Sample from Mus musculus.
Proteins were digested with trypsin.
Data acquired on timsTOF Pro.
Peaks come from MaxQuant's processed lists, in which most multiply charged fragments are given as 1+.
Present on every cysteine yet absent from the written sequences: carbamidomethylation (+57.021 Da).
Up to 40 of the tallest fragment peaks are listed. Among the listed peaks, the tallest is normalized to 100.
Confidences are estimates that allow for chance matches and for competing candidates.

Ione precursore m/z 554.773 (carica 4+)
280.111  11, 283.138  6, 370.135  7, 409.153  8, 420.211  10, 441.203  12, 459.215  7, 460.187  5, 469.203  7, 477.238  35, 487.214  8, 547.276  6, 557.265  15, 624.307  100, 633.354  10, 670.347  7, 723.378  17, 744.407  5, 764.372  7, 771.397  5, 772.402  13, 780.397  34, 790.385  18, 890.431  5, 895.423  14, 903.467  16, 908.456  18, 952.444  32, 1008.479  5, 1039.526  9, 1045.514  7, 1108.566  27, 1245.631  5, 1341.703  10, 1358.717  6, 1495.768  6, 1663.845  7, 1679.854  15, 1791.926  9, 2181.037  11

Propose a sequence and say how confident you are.
CFTQPSHLSIHHTIHSGEK
How sure: high, 99%
Other contenders: n/a

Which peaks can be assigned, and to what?
908.456 [y8]; 557.265 [y5]; 1679.854 [y15]; 280.111 [a2]; 420.211 [y4]; 409.153 [b3]; 1045.514 [y9]; 670.347 [y6]; 1495.768 [y13]; 1358.717 [y12]; 1245.631 [y11]; 771.397 [y7]

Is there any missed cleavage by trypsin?
It has none.